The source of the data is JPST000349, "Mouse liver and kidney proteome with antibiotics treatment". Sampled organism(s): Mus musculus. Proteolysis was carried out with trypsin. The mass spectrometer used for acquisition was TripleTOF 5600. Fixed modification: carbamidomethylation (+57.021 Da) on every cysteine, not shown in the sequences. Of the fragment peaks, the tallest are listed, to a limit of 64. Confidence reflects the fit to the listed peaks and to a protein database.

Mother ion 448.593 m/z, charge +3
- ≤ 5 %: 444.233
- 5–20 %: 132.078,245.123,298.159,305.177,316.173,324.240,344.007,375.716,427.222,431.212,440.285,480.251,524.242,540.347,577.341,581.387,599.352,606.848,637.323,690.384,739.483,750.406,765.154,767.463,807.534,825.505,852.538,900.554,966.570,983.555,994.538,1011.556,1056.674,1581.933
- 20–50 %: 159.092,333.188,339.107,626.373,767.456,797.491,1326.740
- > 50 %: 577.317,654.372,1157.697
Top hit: WTRPLLPFWK, 99%
Modified residues: none; Molecular formula: C69H98N16O12; Calculated monoisotopic mass: 1342.7550 Da; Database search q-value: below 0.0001; Organism: Mus musculus; Neutral mass: 1342.757 Da
Peaks accounted for: 577.317 (y4); 1157.697 (y9); 654.372 (b5); 626.373 (a5); 159.092 (imm. W); 333.188 (y2); 767.456 (b6); 480.251 (y3); 994.538 (b8-NH3); 690.384 (y5); 375.716 (b6-NH3(2+)); 444.233 (b3)